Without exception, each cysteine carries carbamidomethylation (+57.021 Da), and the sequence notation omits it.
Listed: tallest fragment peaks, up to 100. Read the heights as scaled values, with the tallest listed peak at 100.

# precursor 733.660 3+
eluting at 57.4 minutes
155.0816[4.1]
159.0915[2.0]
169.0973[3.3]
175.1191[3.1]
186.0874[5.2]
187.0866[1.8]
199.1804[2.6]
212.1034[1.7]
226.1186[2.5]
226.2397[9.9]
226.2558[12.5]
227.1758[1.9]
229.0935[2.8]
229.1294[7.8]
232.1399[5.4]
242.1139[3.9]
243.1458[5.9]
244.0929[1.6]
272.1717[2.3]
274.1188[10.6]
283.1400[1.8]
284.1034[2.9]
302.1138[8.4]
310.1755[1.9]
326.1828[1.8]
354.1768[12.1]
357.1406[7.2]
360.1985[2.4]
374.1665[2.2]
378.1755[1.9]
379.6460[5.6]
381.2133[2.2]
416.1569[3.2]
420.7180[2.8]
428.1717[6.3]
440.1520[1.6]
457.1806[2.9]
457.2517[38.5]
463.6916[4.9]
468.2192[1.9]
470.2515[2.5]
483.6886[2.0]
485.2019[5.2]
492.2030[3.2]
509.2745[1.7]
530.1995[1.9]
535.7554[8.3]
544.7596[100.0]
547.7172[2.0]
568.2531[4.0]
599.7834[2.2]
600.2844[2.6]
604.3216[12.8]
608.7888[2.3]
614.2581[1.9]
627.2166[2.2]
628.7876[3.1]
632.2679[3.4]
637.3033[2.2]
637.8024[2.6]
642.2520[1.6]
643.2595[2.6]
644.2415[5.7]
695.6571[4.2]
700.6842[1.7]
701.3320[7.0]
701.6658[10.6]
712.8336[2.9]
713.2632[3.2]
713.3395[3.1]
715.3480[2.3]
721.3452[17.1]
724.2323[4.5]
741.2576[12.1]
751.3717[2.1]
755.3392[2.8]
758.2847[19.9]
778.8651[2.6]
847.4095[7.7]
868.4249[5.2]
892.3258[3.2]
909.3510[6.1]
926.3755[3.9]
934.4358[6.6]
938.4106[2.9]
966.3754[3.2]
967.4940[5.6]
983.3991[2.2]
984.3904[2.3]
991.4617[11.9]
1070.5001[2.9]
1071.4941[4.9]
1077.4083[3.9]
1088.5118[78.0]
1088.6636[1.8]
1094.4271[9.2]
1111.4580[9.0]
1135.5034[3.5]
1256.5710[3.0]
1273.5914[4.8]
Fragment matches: 155.0816 = PG internal, 159.0915 = Imm-W, 169.0973 = PA internal, 175.1191 = y1, 186.0874 = GQ internal, 212.1034 = NP internal, 226.1186 = QP internal, 229.0935 = NN internal, 229.1294 = y4 2+, 232.1399 = y2, 242.1139 = PGS internal, 244.0929 = DQ internal, 274.1188 = a2, 283.1400 = NPA internal, 284.1034 = b2-H2O, 302.1138 = b2, 354.1768 = PAGQ internal, 357.1406 = PGSD internal, 360.1985 = y3, 416.1569 = b3, 457.1806 = NNNN internal, 457.2517 = y4, 485.2019 = PGSDQ internal, 530.1995 = b4, 535.7554 = y10-H2O 2+, 544.7596 = y10 2+, 599.7834 = y11-H2O 2+, 600.2844 = y11-H2O 2+ isotope, 604.3216 = y5, 608.7888 = y11 2+, 627.2166 = b5-NH3, 628.7876 = y12-NH3 2+, 632.2679 = PGSDQF internal, 637.3033 = y12 2+, 637.8024 = y12 2+ isotope, 644.2415 = b5, 712.8336 = y14-NH3 2+, 713.3395 = y14-NH3 2+ isotope, 715.3480 = y6-NH3, 721.3452 = y14 2+, 741.2576 = b6-NH3, 758.2847 = b6, 847.4095 = y7, 909.3510 = b8-NH3, 926.3755 = b8, 934.4358 = y8, 966.3754 = b9-NH3, 983.3991 = b9, 991.4617 = y9, 1070.5001 = y10-H2O, 1071.4941 = y10-NH3, 1088.5118 = y10, 1094.4271 = b10-NH3, 1111.4580 = b10, 1256.5710 = y12-NH3, 1273.5914 = y12
Sequences that fit:
* DWNNNNPAGQPGSDQFPQGR [0.99]
Elemental formula: C92H131N31O33
Calculated monoisotopic mass: 2197.9526 Da
Intensity explained: 76%
Cleavages seen: 16 of 19
Precursor neutral mass: 2197.958 Da

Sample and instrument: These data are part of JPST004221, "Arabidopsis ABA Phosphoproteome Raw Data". Organism of origin: Arabidopsis thaliana. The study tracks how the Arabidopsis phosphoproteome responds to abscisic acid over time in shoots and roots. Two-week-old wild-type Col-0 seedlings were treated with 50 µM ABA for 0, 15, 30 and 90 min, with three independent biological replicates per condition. Sample details: strain: Col-0; genotype: wild type; material: root; treatment: abscisic acid (ABA); dose: 50 µM; time: 0 min; extract: phosphopeptide enrichment (HAMMOC). The enzyme used for digestion was trypsin. Peptides were fragmented with HCD and the spectra were recorded on Q Exactive.